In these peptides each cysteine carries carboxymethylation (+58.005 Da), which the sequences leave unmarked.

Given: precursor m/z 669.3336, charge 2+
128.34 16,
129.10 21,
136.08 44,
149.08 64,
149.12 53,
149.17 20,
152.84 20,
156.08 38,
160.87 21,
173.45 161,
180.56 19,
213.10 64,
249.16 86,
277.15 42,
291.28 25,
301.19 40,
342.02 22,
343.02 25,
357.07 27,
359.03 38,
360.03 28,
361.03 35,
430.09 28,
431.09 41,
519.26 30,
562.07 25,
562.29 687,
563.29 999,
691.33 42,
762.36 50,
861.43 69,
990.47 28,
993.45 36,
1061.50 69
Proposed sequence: YLAEVATGDDK[Formyl]K
Reliability: weak
Close rivals: YLAEVAT[Formyl]GDDKK (weak)
Source protein: 14-3-3 protein sigma (Sfn, O70456); Taxon: Mus musculus; Measured neutral mass: 1336.653 Da
Fragment assignments under the best match: 249.16 -> a_2 | 1061.50 -> y_10 | 861.43 -> y_8 | 762.36 -> y_7 | 136.08 -> immonium Y | 691.33 -> y_6 | 277.15 -> b_2 | 990.47 -> y_9 | 129.10 -> y_1-H2O

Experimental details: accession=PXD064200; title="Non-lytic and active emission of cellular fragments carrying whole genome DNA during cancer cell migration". Organism of origin: Mus musculus. The proteins underwent trypsin digestion. These spectra were measured on Orbitrap Fusion.